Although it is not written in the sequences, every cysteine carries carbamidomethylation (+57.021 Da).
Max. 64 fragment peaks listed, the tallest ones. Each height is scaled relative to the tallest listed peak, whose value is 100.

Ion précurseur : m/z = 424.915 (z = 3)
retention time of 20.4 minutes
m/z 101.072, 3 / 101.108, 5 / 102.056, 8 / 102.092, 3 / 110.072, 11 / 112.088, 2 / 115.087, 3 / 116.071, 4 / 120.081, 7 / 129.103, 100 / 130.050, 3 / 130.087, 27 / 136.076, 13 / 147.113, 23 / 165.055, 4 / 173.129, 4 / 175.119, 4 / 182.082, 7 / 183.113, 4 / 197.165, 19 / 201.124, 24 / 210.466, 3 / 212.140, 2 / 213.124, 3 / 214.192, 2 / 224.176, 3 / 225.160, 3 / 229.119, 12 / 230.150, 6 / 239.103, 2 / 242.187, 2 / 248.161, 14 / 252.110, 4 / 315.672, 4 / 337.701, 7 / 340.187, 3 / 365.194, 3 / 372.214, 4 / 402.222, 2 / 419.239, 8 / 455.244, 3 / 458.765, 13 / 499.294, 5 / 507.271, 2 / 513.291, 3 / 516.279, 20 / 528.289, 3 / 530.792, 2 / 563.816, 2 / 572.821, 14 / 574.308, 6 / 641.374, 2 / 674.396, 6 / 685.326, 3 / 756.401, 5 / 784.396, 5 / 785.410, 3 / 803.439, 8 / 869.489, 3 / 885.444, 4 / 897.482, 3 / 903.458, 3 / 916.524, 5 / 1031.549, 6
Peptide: KIDLENRGVTK
How sure: very strong, 99%
Explained intensity: 62% | Backbone bonds with an ion: 8 of 10 | Observed mass: 1271.723 Da
Explained peaks:
y1	147.113
y2	248.161
y6	674.396
y6 2+	337.701
y7	803.439
y7 2+	402.222
y8	916.524
y8 2+	458.765
y9	1031.549
y9 2+	516.279
y10 2+	572.821
b2	242.187
b7	869.489
b9 2+	513.291
b10 2+	563.816
y1-H2O	129.103
y1-NH3	130.087
y2-H2O	230.150
y2-NH3 2+	116.071
y9-H2O 2+	507.271
b2-H2O	224.176
b2-NH3	225.160
b3-NH3	340.187
b8-NH3 2+	455.244
a1	101.108
a2	214.192
p-NH3 3+	419.239
imm. E	102.056
imm. R-NH3	112.088

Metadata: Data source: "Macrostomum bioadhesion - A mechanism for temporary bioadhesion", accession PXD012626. The sample analysed here came from Macrostomum lignano. Recorded for this sample: strain: DV1; material: tail tissue; extract: deglycosylated. Enzyme used for proteolysis: Lys-N. Recorded with HCD fragmentation (instrument: Q Exactive).